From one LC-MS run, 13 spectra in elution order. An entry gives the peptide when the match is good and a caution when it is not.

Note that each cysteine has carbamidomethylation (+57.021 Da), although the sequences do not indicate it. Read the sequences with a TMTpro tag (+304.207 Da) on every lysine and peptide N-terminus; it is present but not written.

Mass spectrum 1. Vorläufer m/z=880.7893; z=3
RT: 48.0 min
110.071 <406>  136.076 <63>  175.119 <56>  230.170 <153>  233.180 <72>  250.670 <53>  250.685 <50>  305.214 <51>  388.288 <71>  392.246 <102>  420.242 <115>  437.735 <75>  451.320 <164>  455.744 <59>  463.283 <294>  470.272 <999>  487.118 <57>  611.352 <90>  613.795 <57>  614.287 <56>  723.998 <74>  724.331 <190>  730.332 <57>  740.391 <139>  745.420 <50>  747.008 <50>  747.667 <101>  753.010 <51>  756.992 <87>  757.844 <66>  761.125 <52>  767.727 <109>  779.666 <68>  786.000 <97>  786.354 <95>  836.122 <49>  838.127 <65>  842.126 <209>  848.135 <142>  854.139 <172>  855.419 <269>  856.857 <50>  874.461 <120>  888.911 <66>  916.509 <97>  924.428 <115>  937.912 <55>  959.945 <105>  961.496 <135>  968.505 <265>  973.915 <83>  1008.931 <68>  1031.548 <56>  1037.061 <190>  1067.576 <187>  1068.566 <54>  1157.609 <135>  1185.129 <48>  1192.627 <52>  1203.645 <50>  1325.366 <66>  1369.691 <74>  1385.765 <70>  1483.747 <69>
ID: SAPGQESPVPDTKST(ph)PPTR (prob. 70%) / SAPGQESPVPDTKS(ph)TPPTR (prob. 15%) / SAPGQESPVPDT(ph)KSTPPTR (prob. 15%)
Protein: Microtubule-associated protein 1A (Map1a, Q9QYR6); Protein positions: 1783-1801
Identified fragments (best match):
175.119	y1
305.214	cleaved tag
392.246	b1
463.283	b2
470.272	y4
745.420	b5
848.135	prec-98^3
874.461	b6
961.496	b7
1037.061	b15-98^2
1157.609	b9
1369.691	b11
1385.765	y10-98
1483.747	y10

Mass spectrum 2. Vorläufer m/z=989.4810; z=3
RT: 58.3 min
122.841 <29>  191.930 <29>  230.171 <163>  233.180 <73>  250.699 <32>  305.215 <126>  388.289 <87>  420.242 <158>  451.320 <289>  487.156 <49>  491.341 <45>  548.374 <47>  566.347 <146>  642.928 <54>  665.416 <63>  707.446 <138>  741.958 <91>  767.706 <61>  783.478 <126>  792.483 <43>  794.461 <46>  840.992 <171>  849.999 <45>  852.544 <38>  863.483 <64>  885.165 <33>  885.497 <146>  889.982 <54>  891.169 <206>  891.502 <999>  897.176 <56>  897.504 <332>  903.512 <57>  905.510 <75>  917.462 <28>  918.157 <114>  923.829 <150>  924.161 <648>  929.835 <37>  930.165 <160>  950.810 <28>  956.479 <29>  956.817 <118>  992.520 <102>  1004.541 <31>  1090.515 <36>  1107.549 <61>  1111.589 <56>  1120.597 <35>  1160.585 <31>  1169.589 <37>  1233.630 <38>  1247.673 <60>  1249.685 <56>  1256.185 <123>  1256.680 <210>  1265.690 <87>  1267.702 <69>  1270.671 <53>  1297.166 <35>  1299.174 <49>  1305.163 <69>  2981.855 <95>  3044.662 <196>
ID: DKKES(ph)T(ph)DES(ph)EVDK (prob. 99%)
Calculated mass: 2965.4118 Da; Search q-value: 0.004; Protein: Leucine-rich repeat-containing protein 7 (Lrrc7, Q80TE7); Protein positions: 662-674
Identified fragments:
305.215	cleaved tag
420.242	b1
451.320	y1
566.347	y2
642.928	b3^2
665.416	y3
707.446	b4^2
741.958	b5-98^2
794.461	y4
852.544	b2
863.483	y5-98
889.982	b7-98^2
956.817	prec-98^3
992.520	y6-98
1107.549	y7-98

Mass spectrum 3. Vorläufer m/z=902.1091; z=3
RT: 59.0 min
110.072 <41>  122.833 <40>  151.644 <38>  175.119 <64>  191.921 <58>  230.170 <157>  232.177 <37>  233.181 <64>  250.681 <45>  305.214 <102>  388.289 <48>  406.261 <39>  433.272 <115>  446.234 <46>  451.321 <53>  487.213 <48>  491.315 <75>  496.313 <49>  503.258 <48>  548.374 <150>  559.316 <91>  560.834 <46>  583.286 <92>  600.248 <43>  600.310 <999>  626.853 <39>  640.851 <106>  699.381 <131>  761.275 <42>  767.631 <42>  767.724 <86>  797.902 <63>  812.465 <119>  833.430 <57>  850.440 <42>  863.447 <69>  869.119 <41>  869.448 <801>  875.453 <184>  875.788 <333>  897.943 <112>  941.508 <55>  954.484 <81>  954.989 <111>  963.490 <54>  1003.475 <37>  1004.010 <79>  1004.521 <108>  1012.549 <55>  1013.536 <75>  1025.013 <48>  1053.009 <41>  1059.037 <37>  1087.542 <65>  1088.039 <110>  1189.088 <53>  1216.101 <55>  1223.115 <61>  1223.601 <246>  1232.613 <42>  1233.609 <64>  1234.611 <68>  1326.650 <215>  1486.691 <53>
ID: QGS(ph)KECPGCAQ(deam)LVPGPSSR (prob. 90%)
Calculated mass: 2703.3007 Da; Protein: NMDA receptor synaptonuclear signaling and neuronal migration factor (Nsmf, Q99NF2); Protein positions: 164-182
Identified fragments:
175.119	y1
305.214	cleaved tag
433.272	b1
446.234	y4
496.313	b4-98^2
503.258	y5
559.316	b3-98
560.834	b5-98^2
583.286	y6-17
600.310	y6
640.851	b6-98^2
699.381	y7
797.902	b9-98^2
812.465	y8
833.430	b10-98^2
869.448	prec-98^3
897.943	b11-98^2
941.508	y9
954.484	b12-98^2
954.989	b12-98^2 iso1
1003.475	b12^2
1012.549	y10
1053.009	b13^2
1059.037	y17-98^2
1087.542	y18-98^2
1088.039	y18-98^2 iso1
1326.650	y13
1486.691	y14

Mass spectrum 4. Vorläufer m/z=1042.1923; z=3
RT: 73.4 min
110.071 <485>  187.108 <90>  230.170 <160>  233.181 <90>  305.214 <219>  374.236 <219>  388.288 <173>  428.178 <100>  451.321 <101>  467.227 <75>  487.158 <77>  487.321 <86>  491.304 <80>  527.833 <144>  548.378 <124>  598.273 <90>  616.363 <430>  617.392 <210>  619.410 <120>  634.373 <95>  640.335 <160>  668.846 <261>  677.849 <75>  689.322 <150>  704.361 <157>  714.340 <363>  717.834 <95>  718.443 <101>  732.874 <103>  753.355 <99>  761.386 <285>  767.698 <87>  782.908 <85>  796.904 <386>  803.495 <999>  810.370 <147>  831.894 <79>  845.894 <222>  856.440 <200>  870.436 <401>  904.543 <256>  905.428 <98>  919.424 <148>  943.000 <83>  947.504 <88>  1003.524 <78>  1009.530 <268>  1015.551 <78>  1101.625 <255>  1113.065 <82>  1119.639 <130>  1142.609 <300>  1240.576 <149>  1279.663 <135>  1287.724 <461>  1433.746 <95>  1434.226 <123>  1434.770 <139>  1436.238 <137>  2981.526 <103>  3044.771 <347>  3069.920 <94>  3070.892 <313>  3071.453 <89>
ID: S(ph)LEPSENVHGAGGAFPASQTPSKPA (prob. 99%)
Calculated mass: 3123.5523 Da; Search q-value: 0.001; Protein: Proto-oncogene tyrosine-protein kinase Src (Src, P05480); Protein positions: 17-41
Identified fragments:
110.071	imm. H
187.108	y2
305.214	cleaved tag
428.178	internal PSEN
487.321	b2-98
616.363	b3-98
617.392	internal PSK
619.410	y3
640.335	b9-98^2
668.846	b10-98^2
689.322	b9^2
704.361	b11-98^2
714.340	b3
717.834	b10^2
718.443	internal TPSK
732.874	b12-98^2
753.355	b11^2
761.386	b13-98^2
796.904	b14-98^2
803.495	y5
810.370	b13^2
845.894	b14^2
870.436	b15-98^2
904.543	y6
919.424	b15^2
943.000	y17^2
1009.530	prec-98^3
1101.625	y8-18
1119.639	y8
1142.609	b8-98
1240.576	b8
1279.663	b9-98
1287.724	y10

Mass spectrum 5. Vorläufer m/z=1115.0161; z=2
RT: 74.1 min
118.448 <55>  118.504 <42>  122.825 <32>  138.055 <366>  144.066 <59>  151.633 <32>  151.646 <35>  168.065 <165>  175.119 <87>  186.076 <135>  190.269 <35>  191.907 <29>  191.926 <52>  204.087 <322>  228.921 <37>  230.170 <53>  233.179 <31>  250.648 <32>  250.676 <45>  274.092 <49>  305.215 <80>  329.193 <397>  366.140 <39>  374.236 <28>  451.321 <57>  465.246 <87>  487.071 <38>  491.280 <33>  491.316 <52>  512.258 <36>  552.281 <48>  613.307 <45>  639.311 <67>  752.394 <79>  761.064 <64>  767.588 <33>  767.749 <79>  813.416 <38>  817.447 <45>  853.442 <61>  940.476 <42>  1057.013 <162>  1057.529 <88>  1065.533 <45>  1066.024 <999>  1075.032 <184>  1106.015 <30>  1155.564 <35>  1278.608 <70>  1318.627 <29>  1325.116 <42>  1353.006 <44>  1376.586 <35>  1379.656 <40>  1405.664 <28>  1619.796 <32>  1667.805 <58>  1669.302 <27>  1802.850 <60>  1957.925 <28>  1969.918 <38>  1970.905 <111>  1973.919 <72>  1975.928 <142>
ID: CSSLTSSQYSLTGGS(ph)PGR (prob. 99%)
Calculated mass: 2228.0105 Da; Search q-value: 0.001; Protein: Leucine rich adaptor protein 1 (Lurap1, Q9D6I9); Protein positions: 104-121
Identified fragments:
175.119	y1
305.215	cleaved tag
329.193	y3
465.246	b1
512.258	y6-98
552.281	b2
613.307	y7-98
639.311	b3
752.394	b4
813.416	y9-98
853.442	b5
940.476	b6
1066.024	prec-98^2
1106.015	prec-18^2
1155.564	b8
1278.608	y13-98
1318.627	b9
1376.586	y13
1379.656	y14-98
1405.664	b10
1619.796	b12
1802.850	b15-98

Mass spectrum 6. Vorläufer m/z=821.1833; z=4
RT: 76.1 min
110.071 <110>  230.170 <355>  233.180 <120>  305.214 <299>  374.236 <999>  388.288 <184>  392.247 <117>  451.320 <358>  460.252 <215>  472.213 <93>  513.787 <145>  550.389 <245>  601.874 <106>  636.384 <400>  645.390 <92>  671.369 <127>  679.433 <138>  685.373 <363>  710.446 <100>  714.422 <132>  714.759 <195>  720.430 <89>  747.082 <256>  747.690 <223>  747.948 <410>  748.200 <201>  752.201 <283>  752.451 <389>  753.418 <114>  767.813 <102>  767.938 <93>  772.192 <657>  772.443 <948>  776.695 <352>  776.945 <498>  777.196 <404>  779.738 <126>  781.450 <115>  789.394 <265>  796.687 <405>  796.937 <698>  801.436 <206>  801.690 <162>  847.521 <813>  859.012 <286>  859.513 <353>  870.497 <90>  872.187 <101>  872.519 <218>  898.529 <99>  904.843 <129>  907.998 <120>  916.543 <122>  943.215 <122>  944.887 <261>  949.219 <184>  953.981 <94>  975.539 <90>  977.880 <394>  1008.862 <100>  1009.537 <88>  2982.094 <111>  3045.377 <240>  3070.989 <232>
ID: S(ph)PAEVKS(ph)PAEAKS(ph)PAEVK (prob. 95%)
Calculated mass: 3280.6905 Da; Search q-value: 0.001; Protein: Neurofilament heavy polypeptide (Nefh, P19246); Protein positions: 697-714
Identified fragments:
305.214	cleaved tag
451.320	y1
472.213	b1
550.389	y2
601.874	b6-98^2
671.369	b4-98
679.433	y3
685.373	b7-98^2
710.446	y8-98^2
796.687	prec-98^4
796.937	prec-98^4 iso1
847.521	y5
859.012	y11-98^2
859.513	y11-98^2 iso1
907.998	y11^2
916.543	y6-98

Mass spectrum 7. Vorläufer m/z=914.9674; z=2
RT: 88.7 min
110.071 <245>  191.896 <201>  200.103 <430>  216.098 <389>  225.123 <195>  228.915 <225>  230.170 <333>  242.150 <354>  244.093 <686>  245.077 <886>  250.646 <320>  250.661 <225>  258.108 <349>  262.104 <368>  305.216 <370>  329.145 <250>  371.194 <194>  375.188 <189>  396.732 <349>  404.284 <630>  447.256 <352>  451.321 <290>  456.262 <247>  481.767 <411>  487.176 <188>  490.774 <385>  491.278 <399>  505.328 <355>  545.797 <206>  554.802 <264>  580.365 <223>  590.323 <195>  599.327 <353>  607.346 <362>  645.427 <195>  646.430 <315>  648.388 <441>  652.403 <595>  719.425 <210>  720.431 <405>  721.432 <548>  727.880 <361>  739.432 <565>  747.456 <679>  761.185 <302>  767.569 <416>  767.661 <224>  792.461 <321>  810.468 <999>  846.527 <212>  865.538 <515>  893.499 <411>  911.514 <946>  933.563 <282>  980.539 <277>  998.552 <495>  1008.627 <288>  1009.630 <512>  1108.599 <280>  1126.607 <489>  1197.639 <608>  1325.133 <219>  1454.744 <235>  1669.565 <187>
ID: VTFSATSQAQELQD (prob. 99%)
Calculated mass: 1827.9175 Da; Protein: Protocadherin 1 (Pcdh1, F7BJK1); Protein positions: 878-891
Identified fragments:
200.103	internal QA
216.098	internal SQ
242.150	internal LQ
244.093	y2-18
245.077	y2-17
258.108	internal QE
262.104	y2
305.216	cleaved tag
329.145	internal AQE
371.194	internal QEL
375.188	y3
404.284	b1
505.328	b2
652.403	b3
739.432	b4
792.461	b5-18
810.468	b5
893.499	b6-18
911.514	b6
980.539	b7-18
998.552	b7
1108.599	b8-18
1126.607	b8
1197.639	b9
1454.744	b11

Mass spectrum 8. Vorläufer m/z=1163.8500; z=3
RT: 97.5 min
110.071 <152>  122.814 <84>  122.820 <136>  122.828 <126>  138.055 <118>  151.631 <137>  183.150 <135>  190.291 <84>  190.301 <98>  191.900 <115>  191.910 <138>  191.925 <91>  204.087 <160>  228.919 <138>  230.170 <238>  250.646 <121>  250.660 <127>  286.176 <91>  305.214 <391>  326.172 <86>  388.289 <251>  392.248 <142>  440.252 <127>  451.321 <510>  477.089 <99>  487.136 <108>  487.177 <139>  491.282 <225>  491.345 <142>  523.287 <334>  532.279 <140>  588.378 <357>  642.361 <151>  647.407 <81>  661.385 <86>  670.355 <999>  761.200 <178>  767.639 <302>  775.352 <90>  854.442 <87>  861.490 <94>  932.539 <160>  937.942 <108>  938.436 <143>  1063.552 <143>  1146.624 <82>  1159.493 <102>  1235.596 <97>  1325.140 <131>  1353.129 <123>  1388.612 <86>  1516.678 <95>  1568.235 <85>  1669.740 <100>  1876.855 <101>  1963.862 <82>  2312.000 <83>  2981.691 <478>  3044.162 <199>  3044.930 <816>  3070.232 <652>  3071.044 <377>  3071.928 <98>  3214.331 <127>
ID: SMFPSCEGT(ph)AQPLDNSM(ox)GDSDCLHK via the M+1 peak (prob. 50%) / SMFPSCEGTAQPLDNS(ph)M(ox)GDSDCLHK via the M+1 peak (prob. 20%) / SMFPS(ph)CEGTAQPLDNSM(ox)GDSDCLHK via the M+1 peak (prob. 10%) / something unlisted (prob. 20%)
Protein: Cannabinoid receptor 1 (Cnr1, P47746); Protein positions: 411-435
Identified fragments (best match):
110.071	imm. H
286.176	y2-17^2
305.214	cleaved tag
326.172	internal PLD
392.248	b1
451.321	y1
523.287	b2
532.279	y6^2
588.378	y2
642.361	a3
670.355	b3
854.442	b5
861.490	y4
1063.552	y6
1235.596	y8

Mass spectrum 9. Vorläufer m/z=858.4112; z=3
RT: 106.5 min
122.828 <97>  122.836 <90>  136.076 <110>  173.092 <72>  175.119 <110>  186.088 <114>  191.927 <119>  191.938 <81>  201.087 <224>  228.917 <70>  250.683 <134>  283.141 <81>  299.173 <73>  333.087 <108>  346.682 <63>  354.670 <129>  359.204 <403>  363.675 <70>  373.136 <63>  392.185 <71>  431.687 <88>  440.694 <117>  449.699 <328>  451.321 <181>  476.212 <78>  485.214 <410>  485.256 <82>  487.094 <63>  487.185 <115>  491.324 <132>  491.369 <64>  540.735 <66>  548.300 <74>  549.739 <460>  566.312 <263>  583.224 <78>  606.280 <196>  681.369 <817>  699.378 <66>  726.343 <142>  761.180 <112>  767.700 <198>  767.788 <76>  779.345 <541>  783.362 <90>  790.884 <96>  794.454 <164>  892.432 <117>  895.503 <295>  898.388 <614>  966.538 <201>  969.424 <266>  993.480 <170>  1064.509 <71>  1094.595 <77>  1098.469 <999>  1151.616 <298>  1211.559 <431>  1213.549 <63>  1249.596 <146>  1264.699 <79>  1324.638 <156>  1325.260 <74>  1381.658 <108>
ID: SSSCGDAELLGQATLPVGS(ph)PSR (prob. 99%)
Calculated mass: 2572.2165 Da; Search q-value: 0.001; Protein: Phospholipid transfer protein C2CD2L (C2cd2l, Q80X80); Protein positions: 356-377
Identified fragments:
173.092	internal AT
175.119	y1
186.088	internal GQ
201.087	internal AE
299.173	internal LGQ
333.087	internal CGD
359.204	y3
373.136	internal GDAE
548.300	b3-18
566.312	b3
583.224	y5
681.369	y7-98
726.343	b4
779.345	y7
783.362	b5
794.454	y8-98
892.432	y8
895.503	y9-98
898.388	b6
966.538	y10-98
969.424	b7
993.480	y9
1064.509	y10
1094.595	y11-98
1098.469	b8
1151.616	y12-98
1211.559	b9
1249.596	y12
1264.699	y13-98
1324.638	b10
1381.658	b11

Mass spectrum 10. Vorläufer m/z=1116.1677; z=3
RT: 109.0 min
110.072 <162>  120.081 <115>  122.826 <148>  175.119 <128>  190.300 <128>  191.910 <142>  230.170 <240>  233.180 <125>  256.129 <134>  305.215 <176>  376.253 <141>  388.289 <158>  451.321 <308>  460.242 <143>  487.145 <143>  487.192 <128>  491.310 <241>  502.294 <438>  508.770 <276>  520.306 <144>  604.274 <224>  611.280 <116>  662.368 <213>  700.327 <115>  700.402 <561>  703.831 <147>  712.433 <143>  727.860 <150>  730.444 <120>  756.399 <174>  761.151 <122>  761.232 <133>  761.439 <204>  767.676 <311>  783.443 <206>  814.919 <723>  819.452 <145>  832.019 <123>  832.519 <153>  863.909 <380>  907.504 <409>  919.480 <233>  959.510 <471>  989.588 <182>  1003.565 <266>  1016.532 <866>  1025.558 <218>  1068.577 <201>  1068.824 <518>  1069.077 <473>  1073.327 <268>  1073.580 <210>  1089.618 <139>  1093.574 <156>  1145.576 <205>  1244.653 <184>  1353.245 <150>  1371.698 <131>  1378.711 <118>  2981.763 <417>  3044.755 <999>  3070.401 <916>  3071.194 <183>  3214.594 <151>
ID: AGSPLCN(deam)S(ph)NLQDSEEDVEPPSYHLFR (prob. 40%) / AGSPLCNS(ph)N(deam)LQDSEEDVEPPSYHLFR (prob. 20%) / AGSPLCNS(ph)NLQDSEEDVEPPSYHLFR via the M+1 peak (prob. 15%) / something unlisted (prob. 25%)
Identified fragments (best match):
110.072	imm. H
120.081	imm. F
175.119	y1
305.215	cleaved tag
376.253	b1
460.242	y7^2
502.294	b3-18
508.770	y8^2
520.306	b3
712.433	b5-18
730.444	b5
919.480	y7
1016.532	y8
1145.576	y9
1244.653	y10

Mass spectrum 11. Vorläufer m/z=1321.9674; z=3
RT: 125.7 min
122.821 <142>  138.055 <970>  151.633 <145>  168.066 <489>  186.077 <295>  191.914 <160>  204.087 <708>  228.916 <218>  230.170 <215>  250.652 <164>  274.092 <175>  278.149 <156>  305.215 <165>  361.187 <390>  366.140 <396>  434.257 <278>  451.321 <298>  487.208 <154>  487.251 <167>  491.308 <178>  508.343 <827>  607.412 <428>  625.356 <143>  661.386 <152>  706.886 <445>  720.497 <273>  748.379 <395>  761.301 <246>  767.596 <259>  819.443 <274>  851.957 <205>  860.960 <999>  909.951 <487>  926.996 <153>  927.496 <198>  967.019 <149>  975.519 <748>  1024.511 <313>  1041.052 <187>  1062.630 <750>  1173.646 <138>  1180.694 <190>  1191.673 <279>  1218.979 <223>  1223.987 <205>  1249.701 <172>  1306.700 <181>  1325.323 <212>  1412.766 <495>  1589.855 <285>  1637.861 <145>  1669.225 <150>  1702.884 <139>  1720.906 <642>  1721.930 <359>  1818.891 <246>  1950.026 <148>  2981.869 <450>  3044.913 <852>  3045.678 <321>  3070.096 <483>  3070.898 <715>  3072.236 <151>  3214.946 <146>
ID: EAQDKS(ph)YPQT(ph)PPPS(ph)PSVDEPNMLVGK (prob. 98%)
Calculated mass: 3962.8637 Da; Protein: Vacuolar protein sorting 13D (Vps13d, B1ART2); Protein positions: 1753-1778
Identified fragments:
305.215	cleaved tag
434.257	b1
451.321	y1
508.343	y2
607.412	y3
625.356	b6-98^2
706.886	b7-98^2
720.497	y4
748.379	b4
819.443	b9-98^2
909.951	b10-98^2
926.996	y15-98^2
927.496	y15-98^2 iso1
975.519	y16-98^2
1024.511	y16^2
1062.630	y7
1180.694	b5
1191.673	y8
1249.701	b6-98
1306.700	y9
1412.766	b7-98
1589.855	y12
1818.891	b10-98
1950.026	y16-98

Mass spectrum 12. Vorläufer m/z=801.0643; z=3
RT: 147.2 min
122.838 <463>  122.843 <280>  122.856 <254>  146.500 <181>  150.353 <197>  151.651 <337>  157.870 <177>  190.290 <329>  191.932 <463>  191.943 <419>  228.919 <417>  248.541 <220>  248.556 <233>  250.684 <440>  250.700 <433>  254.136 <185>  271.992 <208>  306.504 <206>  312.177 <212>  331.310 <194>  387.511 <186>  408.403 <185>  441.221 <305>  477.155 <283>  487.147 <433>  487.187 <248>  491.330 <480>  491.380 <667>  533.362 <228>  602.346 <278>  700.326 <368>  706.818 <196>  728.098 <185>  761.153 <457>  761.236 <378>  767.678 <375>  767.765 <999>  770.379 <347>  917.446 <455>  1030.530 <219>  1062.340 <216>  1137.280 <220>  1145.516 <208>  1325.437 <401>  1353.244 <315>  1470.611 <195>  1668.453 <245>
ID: S(ph)LDIGNADSLLFTLDEHR via the M+1 peak (prob. 80%) / S(ph)LDIGN(deam)ADSLLFTLDEHR (prob. 5%)
Protein: Protein unc-79 homolog (Unc79, Q0KK59); Protein positions: 1501-1518
Identified fragments (best match):
312.177	y2
441.221	y3
602.346	b3-98
700.326	b3
770.379	y6
917.446	y7
1030.530	y8

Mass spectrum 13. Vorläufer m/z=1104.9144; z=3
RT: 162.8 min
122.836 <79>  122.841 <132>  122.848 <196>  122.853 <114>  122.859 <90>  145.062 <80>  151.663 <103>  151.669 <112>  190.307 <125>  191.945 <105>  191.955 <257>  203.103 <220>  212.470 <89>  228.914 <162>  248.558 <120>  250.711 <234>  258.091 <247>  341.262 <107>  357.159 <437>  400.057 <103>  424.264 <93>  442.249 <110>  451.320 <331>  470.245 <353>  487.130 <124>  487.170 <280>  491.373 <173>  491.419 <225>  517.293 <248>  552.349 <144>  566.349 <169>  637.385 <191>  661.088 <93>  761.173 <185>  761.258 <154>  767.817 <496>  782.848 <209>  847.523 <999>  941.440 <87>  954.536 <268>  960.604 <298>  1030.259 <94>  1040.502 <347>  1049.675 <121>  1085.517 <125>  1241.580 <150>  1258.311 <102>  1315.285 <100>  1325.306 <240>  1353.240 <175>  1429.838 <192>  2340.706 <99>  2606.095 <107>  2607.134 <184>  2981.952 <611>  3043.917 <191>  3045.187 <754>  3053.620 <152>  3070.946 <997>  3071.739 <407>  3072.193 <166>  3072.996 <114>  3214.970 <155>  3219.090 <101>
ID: ET(ph)PTQVGNGGDTEVLPCVLLPLADK via the M+1 peak (prob. 50%) / ET(ph)PTQVGN(deam)GGDTEVLPCVLLPLADK (prob. 30%) / ETPT(ph)QVGNGGDTEVLPCVLLPLADK via the M+1 peak (prob. 5%)
Protein: Junctional cadherin 5-associated protein (Jcad, Q5DTX6); Protein positions: 998-1022
Identified fragments (best match):
357.159	internal PCV
424.264	y5^2
451.320	y1
470.245	internal VLPC
517.293	b2-98
566.349	y2
637.385	y3
847.523	y5
941.440	b5
960.604	y6
1040.502	b6
1429.838	y10

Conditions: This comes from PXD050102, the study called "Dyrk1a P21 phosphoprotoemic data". Taxon: Mus musculus. The study characterises knock-in mice carrying a human autism-linked Dyrk1a frameshift mutation (I48K) and tests whether early chronic lithium treatment rescues their phenotypes. Whole-brain phospho-proteomes were compared between wild-type and mutant mice, vehicle- or lithium-treated, at postnatal day 21. Only two fraction runs are deposited, so each run likely holds several conditions. Conditions of this sample: material: whole brain; time: postnatal day 21; extract: phosphopeptide immunoaffinity enrichment. Peptides were produced with trypsin as the protease. Note that the data were acquired on Orbitrap Fusion with HCD fragmentation.